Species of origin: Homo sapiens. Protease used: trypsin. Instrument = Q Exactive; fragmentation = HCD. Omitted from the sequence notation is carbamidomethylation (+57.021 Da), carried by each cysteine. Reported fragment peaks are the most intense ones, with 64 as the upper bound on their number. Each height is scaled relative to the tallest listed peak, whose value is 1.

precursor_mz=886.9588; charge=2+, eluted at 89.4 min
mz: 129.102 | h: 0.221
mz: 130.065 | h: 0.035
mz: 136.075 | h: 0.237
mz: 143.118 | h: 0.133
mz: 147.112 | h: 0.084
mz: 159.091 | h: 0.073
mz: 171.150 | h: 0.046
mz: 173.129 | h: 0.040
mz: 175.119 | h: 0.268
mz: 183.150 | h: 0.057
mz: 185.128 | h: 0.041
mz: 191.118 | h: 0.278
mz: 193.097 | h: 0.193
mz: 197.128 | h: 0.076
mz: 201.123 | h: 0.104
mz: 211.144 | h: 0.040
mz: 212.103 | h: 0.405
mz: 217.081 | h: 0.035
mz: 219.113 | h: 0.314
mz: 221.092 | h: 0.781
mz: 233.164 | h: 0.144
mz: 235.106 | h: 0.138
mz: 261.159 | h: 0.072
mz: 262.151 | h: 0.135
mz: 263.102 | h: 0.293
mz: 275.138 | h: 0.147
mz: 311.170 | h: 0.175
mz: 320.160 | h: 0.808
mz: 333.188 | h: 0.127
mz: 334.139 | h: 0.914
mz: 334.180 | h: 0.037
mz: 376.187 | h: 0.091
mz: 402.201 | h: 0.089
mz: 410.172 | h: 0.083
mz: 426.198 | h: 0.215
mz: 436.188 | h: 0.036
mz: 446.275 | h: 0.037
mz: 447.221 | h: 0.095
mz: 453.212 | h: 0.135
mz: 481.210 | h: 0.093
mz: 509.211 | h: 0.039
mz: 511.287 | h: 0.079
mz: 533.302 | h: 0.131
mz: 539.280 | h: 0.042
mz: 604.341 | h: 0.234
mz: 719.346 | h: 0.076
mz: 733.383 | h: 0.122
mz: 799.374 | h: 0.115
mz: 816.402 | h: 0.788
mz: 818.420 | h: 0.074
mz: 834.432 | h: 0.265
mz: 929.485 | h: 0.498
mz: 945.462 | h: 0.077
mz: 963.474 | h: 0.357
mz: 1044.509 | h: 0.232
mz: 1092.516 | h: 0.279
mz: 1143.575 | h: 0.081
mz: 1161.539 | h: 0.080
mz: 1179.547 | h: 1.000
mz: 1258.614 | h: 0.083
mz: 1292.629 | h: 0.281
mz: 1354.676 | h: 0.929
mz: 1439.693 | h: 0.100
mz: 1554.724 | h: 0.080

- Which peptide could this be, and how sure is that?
  GYVVPNVDLPPLCSSR
How sure: confident

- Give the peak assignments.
  - Imm-Y, 136.08
- y1, 175.12
- a2, 193.10
- b2, 221.09
- y2, 262.15
- internal VPN, 311.17
- b3, 320.16
- internal PNVD, 426.20
- y4, 509.21
- internal PNVDL, 539.28
- y6, 719.35
- y7-NH3, 799.37
- y7, 816.40
- y8, 929.49
- y9, 1044.51
- y10, 1143.58
- y12, 1354.68
Probably co-isolated: AFDFLSEETEASLASR/2 at m/z 886.92, with b2 219.11, y3 333.19, b3 334.14, y4 446.28, b4 481.21, y5 533.30, y6 604.34, y7 733.38, y8 834.43, y9 963.47, y10 1092.52, y11 1179.55, y12 1292.63, y13 1439.69, y14 1554.72